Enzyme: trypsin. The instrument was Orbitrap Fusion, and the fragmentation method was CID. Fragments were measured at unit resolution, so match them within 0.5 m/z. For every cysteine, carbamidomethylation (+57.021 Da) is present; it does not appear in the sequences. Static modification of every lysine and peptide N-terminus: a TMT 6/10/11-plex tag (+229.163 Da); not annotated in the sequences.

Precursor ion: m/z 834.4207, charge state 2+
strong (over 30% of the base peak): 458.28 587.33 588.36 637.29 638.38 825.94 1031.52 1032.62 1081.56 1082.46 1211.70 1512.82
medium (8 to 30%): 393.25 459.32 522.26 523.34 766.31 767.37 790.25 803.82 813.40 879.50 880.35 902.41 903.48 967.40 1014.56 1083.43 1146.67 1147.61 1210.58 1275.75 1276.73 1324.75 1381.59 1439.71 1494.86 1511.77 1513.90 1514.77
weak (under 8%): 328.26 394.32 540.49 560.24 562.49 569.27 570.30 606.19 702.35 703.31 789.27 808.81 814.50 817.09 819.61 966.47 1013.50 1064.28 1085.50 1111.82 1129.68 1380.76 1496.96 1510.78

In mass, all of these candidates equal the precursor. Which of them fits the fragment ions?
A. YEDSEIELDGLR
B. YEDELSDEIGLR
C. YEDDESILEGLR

The answer is YEDELSDEIGLR, option B. Matched fragment ions of the b and y series: 10 for A, 17 for B and 12 for C.

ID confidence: 0.99
Labelled peaks: 458.28: y4 | 587.33: y5 +E | 702.35: y6 +D | 789.27: y7 +S | 902.41: y8 +L | 1031.52: y9 +E | 1146.67: y10 +D | 1275.75: y11 +E | 393.25: b1 +Y | 522.26: b2 +E | 637.29: b3 +D | 766.31: b4 +E | 879.50: b5 +L | 966.47: b6 +S | 1081.56: b7 +D | 1210.58: b8 +E | 1380.76: b10 +IG | 328.26: y3-NH3 | 569.27: y5-H2O | 1013.50: y9-H2O | 1014.56: y9-NH3 | 459.32: y4 iso1 | 588.36: y5 iso1 | 638.38: b3 iso1 | 1147.61: y10 iso1